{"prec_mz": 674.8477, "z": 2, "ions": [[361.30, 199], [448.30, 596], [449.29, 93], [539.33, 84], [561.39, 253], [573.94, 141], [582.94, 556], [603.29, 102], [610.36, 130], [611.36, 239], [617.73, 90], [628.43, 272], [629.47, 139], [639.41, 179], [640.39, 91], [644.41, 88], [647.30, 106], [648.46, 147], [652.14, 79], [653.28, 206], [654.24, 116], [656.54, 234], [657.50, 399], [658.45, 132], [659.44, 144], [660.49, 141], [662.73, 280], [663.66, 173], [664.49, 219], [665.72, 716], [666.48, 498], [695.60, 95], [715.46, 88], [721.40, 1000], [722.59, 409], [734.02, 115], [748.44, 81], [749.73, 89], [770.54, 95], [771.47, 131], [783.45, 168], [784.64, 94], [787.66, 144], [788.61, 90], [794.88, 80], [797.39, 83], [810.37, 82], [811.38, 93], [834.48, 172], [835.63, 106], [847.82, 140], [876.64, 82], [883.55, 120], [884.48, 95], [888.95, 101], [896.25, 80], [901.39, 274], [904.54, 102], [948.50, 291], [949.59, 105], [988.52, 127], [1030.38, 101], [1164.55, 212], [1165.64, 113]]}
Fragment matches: 448.30 y4, 561.39 y5, 721.40 y6, 834.48 y7, 948.50 y8, 539.33 y9++, 1164.55 y10, 582.94 y10++, 639.41 y11++, 628.43 b6, 901.39 b8, 988.52 b9, 610.36 b6-H2O, 611.36 b6-NH3, 883.55 b8-H2O, 361.30 y3 or y6++, 665.72 p-H2O++, 449.29 y4 isotope, 629.47 b6 isotope, 722.59 y6 isotope, 835.63 y7 isotope, 949.59 y8 isotope, 1165.64 y10 isotope
Proposed sequence: ALSENIC[+57.0215]ISSVR, probability 0.99
Chemical formula: C55H97N17O20S | Calculated monoisotopic mass: 1347.6816 Da | Backbone bonds with an ion: 9 of 11 | Protein match: Receptor ligand binding region domain-containing protein (A0A8W8KBL8) | Position in protein: 222-233 | Order not fixed by the main ion series: S10-R12

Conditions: The sample under study is from Magallana gigas. Experimental condition: material: gill mitochondria; extract: phosphoprotein-enriched mitochondrial proteins. Digestion was done with trypsin. Fragment masses are of low resolution, good to about 0.5 m/z.